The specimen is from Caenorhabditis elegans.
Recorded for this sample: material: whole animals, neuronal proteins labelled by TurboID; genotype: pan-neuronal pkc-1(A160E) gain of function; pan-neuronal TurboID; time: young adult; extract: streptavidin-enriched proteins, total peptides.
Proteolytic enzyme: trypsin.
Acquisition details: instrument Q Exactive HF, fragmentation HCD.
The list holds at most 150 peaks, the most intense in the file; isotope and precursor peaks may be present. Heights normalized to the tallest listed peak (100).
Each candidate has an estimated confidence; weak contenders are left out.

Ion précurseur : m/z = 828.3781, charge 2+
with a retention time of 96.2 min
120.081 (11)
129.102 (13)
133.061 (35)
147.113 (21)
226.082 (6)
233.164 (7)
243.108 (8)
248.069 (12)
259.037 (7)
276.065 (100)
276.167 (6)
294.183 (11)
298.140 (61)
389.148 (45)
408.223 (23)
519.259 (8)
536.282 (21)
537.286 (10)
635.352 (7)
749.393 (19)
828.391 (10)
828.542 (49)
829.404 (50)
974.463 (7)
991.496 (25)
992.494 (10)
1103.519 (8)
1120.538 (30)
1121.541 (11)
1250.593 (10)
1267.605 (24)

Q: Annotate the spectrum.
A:
147.113  y1 +K
294.183  y2 +F
408.223  y3 +N
536.282  y4 +Q
635.352  y5 +V
749.393  y6 +N
991.496  y8 +NQ
1120.538  y9 +E
1267.605  y10 +F
276.065  b2 +DC[Carbamidomethyl]
389.148  b3 +L
129.102  y1-H2O
519.259  y4-NH3
974.463  y8-NH3
1103.519  y9-NH3
248.069  a2
243.108  internal-NQ
120.081  Imm-F
537.286  y4 iso1
992.494  y8 iso1
1121.541  y9 iso1

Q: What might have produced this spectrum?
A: DC[Carbamidomethyl]LFENQNVQNFK
Match probability: 0.99